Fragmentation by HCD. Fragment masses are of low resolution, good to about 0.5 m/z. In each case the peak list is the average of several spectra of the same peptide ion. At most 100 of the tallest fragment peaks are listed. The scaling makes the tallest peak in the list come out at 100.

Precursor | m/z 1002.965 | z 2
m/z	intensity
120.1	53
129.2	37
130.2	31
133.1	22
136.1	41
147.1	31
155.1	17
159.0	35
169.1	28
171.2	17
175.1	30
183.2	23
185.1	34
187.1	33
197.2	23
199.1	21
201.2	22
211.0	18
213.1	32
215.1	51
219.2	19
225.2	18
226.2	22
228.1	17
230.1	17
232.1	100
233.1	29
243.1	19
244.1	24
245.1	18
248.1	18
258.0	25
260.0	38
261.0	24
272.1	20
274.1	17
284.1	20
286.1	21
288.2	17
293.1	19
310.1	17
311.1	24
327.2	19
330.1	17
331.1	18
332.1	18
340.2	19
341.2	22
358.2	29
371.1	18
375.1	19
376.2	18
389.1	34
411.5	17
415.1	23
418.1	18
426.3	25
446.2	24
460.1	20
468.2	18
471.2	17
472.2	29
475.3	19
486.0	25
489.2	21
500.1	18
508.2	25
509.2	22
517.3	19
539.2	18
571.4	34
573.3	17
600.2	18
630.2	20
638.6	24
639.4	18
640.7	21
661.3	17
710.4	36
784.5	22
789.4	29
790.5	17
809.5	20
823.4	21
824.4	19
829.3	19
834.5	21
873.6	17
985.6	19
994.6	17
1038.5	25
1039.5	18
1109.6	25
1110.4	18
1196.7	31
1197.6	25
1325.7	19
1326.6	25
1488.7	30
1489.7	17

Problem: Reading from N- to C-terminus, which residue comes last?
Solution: Lysine (K).

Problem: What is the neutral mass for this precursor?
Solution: Evaluating 2 × (m/z − 1.00728) gives 2003.915 Da.

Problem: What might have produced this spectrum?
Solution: C[Carbamidomethyl]VEGAYESASQISDFLTK (high)

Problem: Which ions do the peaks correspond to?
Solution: 147.1 (y1) | 248.1 (y2) | 710.4 (y6) | 823.4 (y7) | 1038.5 (y9) | 1109.6 (y10) | 1196.7 (y11) | 1325.7 (y12) | 1488.7 (y13) | 873.6 (y16++) | 260.0 (b2) | 389.1 (b3) | 446.2 (b4) | 517.3 (b5) | 129.2 (y1-H2O) | 230.1 (y2-H2O) | 371.1 (b3-H2O) | 133.1 (a1) | 232.1 (a2) | 418.1 (a4) | 489.2 (a5) | 120.1 (immonium F) | 136.1 (immonium Y) | 1039.5 (y9 isotope) | 1110.4 (y10 isotope) | 1197.6 (y11 isotope) | 1489.7 (y13 isotope)

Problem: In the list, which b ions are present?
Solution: b2, b3, b4 and b5.

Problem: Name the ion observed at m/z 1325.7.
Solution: The peak at m/z 1325.7 is the ion y12, which here means the last 12 residues (ESASQISDFLTK), charge 1+.